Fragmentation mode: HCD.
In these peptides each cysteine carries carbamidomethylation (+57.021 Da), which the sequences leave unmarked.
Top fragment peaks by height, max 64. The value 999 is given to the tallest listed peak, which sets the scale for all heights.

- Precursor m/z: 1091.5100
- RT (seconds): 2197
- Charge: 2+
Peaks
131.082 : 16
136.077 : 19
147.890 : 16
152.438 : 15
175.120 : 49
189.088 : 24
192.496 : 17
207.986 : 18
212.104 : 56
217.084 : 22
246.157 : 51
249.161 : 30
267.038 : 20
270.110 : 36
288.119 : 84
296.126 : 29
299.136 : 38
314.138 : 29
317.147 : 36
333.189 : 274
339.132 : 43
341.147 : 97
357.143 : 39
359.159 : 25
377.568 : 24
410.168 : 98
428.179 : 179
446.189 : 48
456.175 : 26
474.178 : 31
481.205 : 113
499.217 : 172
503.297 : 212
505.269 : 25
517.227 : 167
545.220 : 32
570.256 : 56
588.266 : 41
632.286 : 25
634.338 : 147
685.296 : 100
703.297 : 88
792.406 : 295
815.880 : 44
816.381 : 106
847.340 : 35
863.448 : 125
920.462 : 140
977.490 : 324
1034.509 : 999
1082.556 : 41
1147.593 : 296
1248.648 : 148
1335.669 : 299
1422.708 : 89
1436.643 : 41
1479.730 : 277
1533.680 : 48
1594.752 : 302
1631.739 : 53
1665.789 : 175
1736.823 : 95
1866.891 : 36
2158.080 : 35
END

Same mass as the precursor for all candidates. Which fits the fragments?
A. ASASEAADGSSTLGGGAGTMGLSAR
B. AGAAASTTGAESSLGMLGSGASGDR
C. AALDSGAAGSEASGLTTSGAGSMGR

A = ASASEAADGSSTLGGGAGTMGLSAR.

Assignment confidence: 0.99
Fragment ions: [(175.120, "y1"), (246.157, "y2"), (333.189, "y3"), (503.297, "y5"), (634.338, "y6"), (792.406, "y8"), (863.448, "y9"), (920.462, "y10"), (977.490, "y11"), (1034.509, "y12"), (1147.593, "y13"), (1248.648, "y14"), (1335.669, "y15"), (1422.708, "y16"), (1479.730, "y17"), (1594.752, "y18"), (1665.789, "y19"), (1736.823, "y20"), (317.147, "b4"), (446.189, "b5"), (517.227, "b6"), (588.266, "b7"), (703.297, "b8"), (847.340, "b10"), (212.104, "b3-18"), (299.136, "b4-18"), (428.179, "b5-18"), (499.217, "b6-18"), (570.256, "b7-18"), (131.082, "a2"), (189.088, "int ST"), (217.084, "int SE"), (270.110, "int ASE-18"), (288.119, "int ASE"), (359.159, "int ASEA")]